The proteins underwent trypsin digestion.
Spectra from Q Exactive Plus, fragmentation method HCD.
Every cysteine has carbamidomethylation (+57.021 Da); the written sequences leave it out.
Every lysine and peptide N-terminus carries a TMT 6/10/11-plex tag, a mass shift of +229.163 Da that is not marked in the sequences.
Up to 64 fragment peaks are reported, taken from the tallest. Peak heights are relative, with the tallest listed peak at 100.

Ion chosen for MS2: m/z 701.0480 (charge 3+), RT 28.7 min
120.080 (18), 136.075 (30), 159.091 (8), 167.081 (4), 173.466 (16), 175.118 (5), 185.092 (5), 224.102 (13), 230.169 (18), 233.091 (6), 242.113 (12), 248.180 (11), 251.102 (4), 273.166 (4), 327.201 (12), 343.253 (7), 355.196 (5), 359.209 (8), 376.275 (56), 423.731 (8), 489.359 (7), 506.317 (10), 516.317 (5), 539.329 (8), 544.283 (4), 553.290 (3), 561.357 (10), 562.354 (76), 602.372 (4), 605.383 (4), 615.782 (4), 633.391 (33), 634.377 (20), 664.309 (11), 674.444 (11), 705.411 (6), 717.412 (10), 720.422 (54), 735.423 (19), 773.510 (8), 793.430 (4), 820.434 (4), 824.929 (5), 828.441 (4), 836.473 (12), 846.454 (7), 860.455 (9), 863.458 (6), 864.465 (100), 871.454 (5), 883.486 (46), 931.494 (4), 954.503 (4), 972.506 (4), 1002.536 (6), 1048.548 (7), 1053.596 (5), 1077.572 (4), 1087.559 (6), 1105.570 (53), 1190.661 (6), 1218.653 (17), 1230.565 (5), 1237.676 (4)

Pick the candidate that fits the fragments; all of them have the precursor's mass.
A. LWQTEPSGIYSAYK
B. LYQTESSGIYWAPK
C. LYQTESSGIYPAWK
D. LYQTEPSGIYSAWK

LYQTEPSGIYSAWK, option D. b and y ions matched to peaks: 4 for A, 7 for B, 9 for C and 15 for D.

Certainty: 0.99
Annotated peaks:
376.275: y1
562.354: y2
633.391: y3
720.422: y4
883.486: y5
1053.596: y7
1237.676: y9
343.253: b1
506.317: b2
634.377: b3
735.423: b4
864.465: b5
1048.548: b7
1105.570: b8
1218.653: b9
273.166: y2-NH3++
717.412: b4-H2O
846.454: b5-H2O
1087.559: b8-H2O
836.473: a5
1077.572: a8
1190.661: a9
167.081: int. PS-H2O
185.092: int. PS
224.102: int. PSG-H2O
233.091: int. YS-H2O
242.113: int. PSG
251.102: int. YS
355.196: int. PSGI
136.075: immonium Y
159.091: immonium W
230.169: whole tag